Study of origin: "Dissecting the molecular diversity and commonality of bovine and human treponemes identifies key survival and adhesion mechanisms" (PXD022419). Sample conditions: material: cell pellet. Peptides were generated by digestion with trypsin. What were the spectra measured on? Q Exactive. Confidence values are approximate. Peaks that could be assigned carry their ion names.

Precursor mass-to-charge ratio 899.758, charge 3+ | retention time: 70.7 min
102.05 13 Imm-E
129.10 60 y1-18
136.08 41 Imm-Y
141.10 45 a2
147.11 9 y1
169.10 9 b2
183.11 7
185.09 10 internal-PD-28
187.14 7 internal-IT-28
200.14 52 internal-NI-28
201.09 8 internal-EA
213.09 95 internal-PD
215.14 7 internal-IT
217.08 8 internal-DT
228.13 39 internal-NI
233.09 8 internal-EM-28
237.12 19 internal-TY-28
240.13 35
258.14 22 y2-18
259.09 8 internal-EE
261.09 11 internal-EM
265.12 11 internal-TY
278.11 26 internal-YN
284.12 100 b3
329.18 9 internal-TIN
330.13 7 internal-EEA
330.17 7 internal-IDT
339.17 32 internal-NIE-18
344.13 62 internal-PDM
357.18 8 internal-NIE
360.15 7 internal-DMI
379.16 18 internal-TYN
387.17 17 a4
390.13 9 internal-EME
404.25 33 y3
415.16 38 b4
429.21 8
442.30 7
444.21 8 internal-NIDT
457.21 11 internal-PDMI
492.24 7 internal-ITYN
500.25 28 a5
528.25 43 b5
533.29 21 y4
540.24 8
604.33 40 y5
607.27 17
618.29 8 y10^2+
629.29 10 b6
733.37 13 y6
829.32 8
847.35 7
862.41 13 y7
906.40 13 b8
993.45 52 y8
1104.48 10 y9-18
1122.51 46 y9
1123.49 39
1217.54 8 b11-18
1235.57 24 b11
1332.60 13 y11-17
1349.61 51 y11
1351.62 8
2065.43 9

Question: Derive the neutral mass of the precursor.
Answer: That works out to 2696.252 Da: (m/z − 1.00728) × 3.

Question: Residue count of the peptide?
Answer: It contains 23 residues.

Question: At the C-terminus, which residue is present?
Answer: It is lysine (K).

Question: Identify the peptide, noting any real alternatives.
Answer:
1) APDMITYNIDTINIEMEEAEKEK: secure, 99%

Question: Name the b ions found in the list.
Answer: b2, b3, b4, b5, b6, b8 and b11.

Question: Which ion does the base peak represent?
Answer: It is b3 at m/z 284.12: the first 3 residues (APD), charge 1+.

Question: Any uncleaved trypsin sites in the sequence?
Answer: 1 found, after K21.